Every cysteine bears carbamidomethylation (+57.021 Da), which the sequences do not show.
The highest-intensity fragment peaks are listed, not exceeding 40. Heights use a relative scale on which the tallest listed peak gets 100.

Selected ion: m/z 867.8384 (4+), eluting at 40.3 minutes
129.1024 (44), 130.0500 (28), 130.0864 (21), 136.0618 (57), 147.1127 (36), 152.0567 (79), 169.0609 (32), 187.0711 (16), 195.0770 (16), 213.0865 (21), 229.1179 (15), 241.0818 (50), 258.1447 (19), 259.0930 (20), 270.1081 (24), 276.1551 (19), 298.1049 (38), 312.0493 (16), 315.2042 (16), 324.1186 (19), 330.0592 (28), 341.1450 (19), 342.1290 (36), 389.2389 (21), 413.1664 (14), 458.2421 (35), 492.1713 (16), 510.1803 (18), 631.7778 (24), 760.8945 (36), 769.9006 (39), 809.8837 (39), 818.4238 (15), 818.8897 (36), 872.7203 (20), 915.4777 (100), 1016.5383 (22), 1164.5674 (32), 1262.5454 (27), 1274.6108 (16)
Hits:
- EGEET(ph)EGS(ph)EEEDRENDKAEETPNESVLEK (more likely than not, 80%)
Precursor neutral mass: 3467.324 Da
Ions assigned:
| m/z | ion |
|---|---|
| 915.4777 | y8 |
| 129.1024 | y1-H2O |
| 298.1049 | b3-H2O |
| 147.1127 | y1 |
| 458.2421 | y8^2+ |
| 169.0609 | b2-H2O |
| 389.2389 | y3 |
| 130.0864 | y1-NH3 |
| 341.1450 | internal PNE |
| 276.1551 | y2 |
| 258.1447 | y2-H2O |
| 187.0711 | b2 |
| 1274.6108 | y11 |
| 818.4238 | y7 |

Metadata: The sample analysed here came from Mus musculus. The sample: extract: phosphopeptides (titanium dioxide enrichment). The proteins underwent trypsin digestion. Instrument | Q Exactive.